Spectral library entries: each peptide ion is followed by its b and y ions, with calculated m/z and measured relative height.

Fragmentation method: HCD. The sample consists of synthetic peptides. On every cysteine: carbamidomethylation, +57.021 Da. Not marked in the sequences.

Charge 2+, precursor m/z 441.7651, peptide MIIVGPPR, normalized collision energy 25
(245.132,62%) b2
(319.703,7%) y6^2
(358.216,26%) b3
(369.224,15%) y3
(376.245,1%) y7^2
(426.246,75%) y4
(457.284,3%) b4
(514.306,1%) b5
(525.314,70%) y5
(638.398,100%) y6
(751.482,7%) y7

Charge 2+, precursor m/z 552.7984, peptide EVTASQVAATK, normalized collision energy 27
(147.113,5%) y1
(229.118,24%) b2
(248.160,10%) y2
(319.198,13%) y3
(330.166,6%) b3
(352.701,3%) y7^2
(388.219,2%) y8^2
(390.235,18%) y4
(401.203,1%) b4
(438.743,16%) y9^2
(489.303,16%) y5
(617.362,21%) y6
(704.394,85%) y7
(775.431,44%) y8
(876.479,100%) y9

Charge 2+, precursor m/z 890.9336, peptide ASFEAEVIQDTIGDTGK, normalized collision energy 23
(147.113,2%) y1
(204.134,11%) y2
(305.182,14%) y3
(306.145,3%) b3
(420.209,17%) y4
(435.187,22%) b4
(477.230,40%) y5
(506.225,19%) b5
(590.314,11%) y6
(635.267,37%) b6
(673.844,1%) y13^2
(691.362,13%) y7
(734.336,60%) b7
(738.365,5%) y14^2
(806.389,38%) y8
(811.899,12%) y15^2
(847.420,31%) b8
(855.415,1%) y16^2
(934.448,74%) y9
(975.478,11%) b9
(1047.532,100%) y10
(1090.505,6%) b10
(1146.600,42%) y11
(1191.553,5%) b11
(1275.643,31%) y12
(1304.637,3%) b12
(1346.680,21%) y13
(1361.658,4%) b13
(1475.722,4%) y14
(1476.685,6%) b14
(1577.733,3%) b15

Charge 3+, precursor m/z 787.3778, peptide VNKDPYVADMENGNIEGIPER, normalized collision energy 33
(175.119,20%) y1
(214.119,5%) b2
(342.214,3%) b3
(359.182,1%) b6^2
(401.214,100%) y3
(457.241,20%) b4
(501.748,6%) b9^2
(514.298,4%) y4
(554.293,2%) b5
(571.320,53%) y5
(700.362,67%) y6
(717.357,15%) b6
(774.343,4%) b14^2
(813.446,23%) y7
(816.425,16%) b7
(887.462,5%) b8
(927.489,11%) y8
(984.511,19%) y9
(1002.489,13%) b9
(1098.554,19%) y10
(1133.530,2%) b10
(1227.596,8%) y11
(1262.572,4%) b11
(1544.701,2%) y14

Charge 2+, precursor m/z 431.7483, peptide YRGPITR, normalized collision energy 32
(175.119,72%) y1
(243.655,1%) y4^2
(272.166,1%) y5^2
(276.167,7%) y2
(320.172,13%) b2
(344.692,4%) b6^2
(350.217,8%) y6^2
(377.193,7%) b3
(389.251,2%) y3
(474.246,2%) b4
(486.303,15%) y4
(543.325,100%) y5
(587.330,26%) b5
(688.378,15%) b6

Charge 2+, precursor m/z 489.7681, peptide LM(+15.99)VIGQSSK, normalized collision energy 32
(147.113,5%) y1
(234.145,6%) y2
(261.127,54%) b2
(321.177,14%) y3
(360.195,20%) b3
(433.226,7%) y8^2
(449.235,4%) y4
(506.257,48%) y5
(619.341,56%) y6
(718.409,100%) y7
(865.445,14%) y8

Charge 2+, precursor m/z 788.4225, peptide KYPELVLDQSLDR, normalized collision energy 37
(175.119,51%) y1
(290.146,4%) y2
(292.166,15%) b2
(403.230,4%) y3
(490.262,12%) y4
(618.321,81%) y5
(642.843,7%) y11^2
(733.348,42%) y6
(846.432,79%) y7
(945.500,57%) y8
(1058.584,56%) y9
(1187.627,28%) y10
(1284.679,100%) y11
(1447.743,10%) y12

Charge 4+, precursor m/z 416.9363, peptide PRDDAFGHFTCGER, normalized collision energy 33
(127.584,2%) b2^2
(175.119,27%) y1
(185.098,15%) b3^2
(242.611,100%) b4^2
(254.161,13%) b2
(261.110,2%) y4^2
(278.130,5%) b5^2
(299.472,3%) b8^3
(304.162,7%) y2
(361.183,40%) y3
(369.188,13%) b3
(380.175,1%) b7^2
(448.704,20%) b8^2
(453.698,27%) y7^2
(482.209,19%) y8^2
(484.215,80%) b4
(521.214,36%) y4
(523.228,5%) y13^3
(555.252,38%) b5
(555.743,10%) y9^2
(572.762,3%) b10^2
(591.261,3%) y10^2
(622.261,49%) y5
(702.321,4%) b6
(759.342,29%) b7
(769.330,55%) y6
(896.401,3%) b8
(906.389,2%) y7
(963.410,3%) y8

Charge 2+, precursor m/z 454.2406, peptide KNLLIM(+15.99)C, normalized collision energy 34
(179.048,100%) y1
(243.145,11%) b2
(326.084,95%) y2
(356.229,24%) b3
(365.220,4%) b6^2
(439.168,13%) y3
(469.313,39%) b4
(552.252,2%) y4
(582.397,50%) b5
(729.433,5%) b6

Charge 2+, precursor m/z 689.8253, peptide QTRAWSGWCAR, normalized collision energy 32
(175.119,100%) y1
(230.114,11%) b2
(246.156,21%) y2
(386.215,29%) b3
(406.187,18%) y3
(457.252,7%) b4
(567.251,18%) b9^2
(575.272,18%) y9^2
(592.266,11%) y4
(625.796,18%) y10^2
(643.331,11%) b5
(649.287,43%) y5
(730.363,14%) b6
(736.320,82%) y6
(787.385,18%) b7
(922.399,54%) y7
(973.464,36%) b8
(993.436,75%) y8
(1133.495,25%) b9
(1204.532,21%) b10

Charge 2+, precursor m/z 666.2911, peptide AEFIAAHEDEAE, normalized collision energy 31
(148.060,86%) y1
(201.087,100%) b2
(219.098,48%) y2
(348.155,56%) b3
(461.239,7%) b4
(492.717,3%) y9^2
(532.277,3%) b5
(557.246,3%) b10^2
(566.251,1%) y10^2
(603.314,3%) b6
(729.269,12%) y6
(740.373,5%) b7
(800.306,11%) y7
(869.415,4%) b8
(871.343,31%) y8
(984.442,32%) b9
(1113.485,30%) b10
(1131.495,16%) y10
(1184.522,14%) b11

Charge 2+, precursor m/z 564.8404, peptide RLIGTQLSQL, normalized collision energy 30
(132.102,10%) y1
(260.160,28%) y2
(270.192,11%) b2
(335.206,11%) b6^2
(347.193,18%) y3
(383.277,21%) b3
(391.748,22%) b7^2
(435.264,21%) b8^2
(440.298,6%) b4
(460.277,3%) y4
(499.293,5%) b9^2
(541.346,21%) b5
(669.404,100%) b6
(782.488,89%) b7
(869.520,65%) b8
(997.579,23%) b9

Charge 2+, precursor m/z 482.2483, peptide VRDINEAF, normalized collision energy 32
(166.086,63%) y1
(237.123,9%) y2
(256.177,2%) b2
(299.669,5%) b5^2
(364.190,4%) b6^2
(371.204,6%) b3
(484.288,10%) b4
(598.331,34%) b5
(727.373,100%) b6
(798.410,35%) b7